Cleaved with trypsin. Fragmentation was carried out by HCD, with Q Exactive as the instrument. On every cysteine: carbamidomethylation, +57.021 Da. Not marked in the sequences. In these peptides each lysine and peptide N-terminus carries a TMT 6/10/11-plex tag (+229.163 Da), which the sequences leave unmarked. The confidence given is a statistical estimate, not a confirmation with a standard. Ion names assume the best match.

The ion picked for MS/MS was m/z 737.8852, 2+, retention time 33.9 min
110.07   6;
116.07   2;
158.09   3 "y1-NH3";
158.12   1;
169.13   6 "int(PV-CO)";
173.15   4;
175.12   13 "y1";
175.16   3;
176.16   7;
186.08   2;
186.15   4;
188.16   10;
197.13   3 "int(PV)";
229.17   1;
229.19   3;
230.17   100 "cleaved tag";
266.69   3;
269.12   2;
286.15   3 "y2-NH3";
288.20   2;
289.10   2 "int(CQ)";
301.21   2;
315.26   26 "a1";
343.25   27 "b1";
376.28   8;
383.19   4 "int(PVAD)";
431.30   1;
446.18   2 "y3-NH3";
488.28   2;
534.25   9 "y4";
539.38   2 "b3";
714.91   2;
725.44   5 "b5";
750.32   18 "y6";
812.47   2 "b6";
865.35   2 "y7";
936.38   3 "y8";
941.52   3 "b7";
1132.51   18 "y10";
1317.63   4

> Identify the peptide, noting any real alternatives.
LPVADSEACQR
Est. probability: 0.90

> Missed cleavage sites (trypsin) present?
Zero missed sites.

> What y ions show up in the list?
y1, y4, y6, y7, y8 and y10.

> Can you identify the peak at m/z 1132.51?
You are looking at y10 at m/z 1132.51, which corresponds to the last 10 residues (PVADSEACQR), charge 1+.

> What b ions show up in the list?
b1, b3, b5, b6 and b7.